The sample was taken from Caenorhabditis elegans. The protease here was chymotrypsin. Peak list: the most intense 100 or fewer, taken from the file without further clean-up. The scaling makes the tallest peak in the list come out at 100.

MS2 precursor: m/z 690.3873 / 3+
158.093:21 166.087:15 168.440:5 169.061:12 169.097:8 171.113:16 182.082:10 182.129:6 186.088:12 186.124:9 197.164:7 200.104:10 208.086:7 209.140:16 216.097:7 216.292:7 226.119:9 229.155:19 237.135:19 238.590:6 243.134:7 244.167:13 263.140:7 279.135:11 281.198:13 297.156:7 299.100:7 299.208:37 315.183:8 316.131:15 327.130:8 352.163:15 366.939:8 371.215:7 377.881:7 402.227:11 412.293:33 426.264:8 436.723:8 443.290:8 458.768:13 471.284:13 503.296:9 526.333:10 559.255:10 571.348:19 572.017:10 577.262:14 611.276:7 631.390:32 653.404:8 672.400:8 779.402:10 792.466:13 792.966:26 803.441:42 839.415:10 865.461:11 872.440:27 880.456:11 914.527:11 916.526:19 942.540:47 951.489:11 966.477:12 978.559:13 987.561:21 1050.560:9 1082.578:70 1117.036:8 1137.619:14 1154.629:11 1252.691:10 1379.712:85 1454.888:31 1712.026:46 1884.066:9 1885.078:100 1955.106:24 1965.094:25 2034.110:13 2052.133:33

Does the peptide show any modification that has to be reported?
No, there is none to report.

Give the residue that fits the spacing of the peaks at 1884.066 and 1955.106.
Observed 71.040, residue mass 71.037, matched to alanine (A).

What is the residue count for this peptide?
20 residues long.

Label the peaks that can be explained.
* 503.30 = y5
* 631.39 = y6 +K
* 803.44 = y8 +GD
* 402.23 = y8^2
* 916.53 = y9 +I
* 458.77 = y9^2
* 987.56 = y10 +A
* 1454.89 = y14
* 792.47 = y15^2 +E
* 1712.03 = y16 +K
* 1884.07 = y18 +GD
* 942.54 = y18^2
* 1955.11 = y19 +A
* 186.09 = b2 +NA
* 171.11 = y2-H2O
* 169.06 = b2-NH3
* 158.09 = a2

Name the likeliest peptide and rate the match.
* NAGDKEIRVVAIGDKSRAGL (confidence 99%)

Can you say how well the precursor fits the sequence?
Using the theoretical m/z of 690.3869, one obtains an error of +0.6 ppm.